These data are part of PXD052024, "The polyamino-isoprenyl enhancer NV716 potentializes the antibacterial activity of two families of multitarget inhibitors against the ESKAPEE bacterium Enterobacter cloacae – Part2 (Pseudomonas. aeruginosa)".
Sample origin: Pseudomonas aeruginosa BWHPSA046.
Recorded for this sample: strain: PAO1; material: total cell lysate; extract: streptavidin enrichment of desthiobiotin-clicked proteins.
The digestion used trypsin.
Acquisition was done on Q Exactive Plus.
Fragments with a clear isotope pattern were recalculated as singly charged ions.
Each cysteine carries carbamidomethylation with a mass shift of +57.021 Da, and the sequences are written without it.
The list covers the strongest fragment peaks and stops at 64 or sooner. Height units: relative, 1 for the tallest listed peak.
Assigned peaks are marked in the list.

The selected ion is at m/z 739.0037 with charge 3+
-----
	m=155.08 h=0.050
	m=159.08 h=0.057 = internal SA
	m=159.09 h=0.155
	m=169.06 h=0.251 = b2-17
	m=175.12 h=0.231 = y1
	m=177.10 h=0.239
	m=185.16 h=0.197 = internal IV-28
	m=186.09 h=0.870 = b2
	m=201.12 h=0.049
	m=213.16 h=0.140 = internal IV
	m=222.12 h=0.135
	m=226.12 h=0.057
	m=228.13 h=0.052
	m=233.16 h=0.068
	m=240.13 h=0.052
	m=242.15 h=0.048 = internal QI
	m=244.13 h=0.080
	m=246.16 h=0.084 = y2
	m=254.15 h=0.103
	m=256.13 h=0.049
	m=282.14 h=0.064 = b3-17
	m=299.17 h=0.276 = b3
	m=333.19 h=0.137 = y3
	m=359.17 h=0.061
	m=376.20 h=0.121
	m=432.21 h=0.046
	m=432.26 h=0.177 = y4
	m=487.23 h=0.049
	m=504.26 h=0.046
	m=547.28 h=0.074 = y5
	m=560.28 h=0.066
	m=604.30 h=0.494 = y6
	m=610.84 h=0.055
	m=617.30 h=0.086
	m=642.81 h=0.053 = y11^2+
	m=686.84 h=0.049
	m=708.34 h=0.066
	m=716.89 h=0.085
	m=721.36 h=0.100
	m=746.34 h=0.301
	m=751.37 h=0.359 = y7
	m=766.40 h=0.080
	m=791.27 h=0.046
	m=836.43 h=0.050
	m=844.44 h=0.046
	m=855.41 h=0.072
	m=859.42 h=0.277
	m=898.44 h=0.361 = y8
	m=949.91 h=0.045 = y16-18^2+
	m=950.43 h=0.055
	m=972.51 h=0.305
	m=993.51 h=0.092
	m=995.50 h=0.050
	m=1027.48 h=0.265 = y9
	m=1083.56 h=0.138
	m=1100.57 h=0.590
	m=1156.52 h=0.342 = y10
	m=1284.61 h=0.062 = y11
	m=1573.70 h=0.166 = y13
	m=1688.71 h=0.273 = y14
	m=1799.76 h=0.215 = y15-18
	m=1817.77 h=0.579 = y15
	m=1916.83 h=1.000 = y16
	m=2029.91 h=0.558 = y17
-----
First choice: GQIVEDCEKEEFFGDVSAR, 0.99
Theoretical neutral mass: 2213.9899 Da | Precursor error: -0.3 ppm | Precursor neutral mass: 2213.989 Da | Residues the ladder does not order: G1-Q2, C7-E8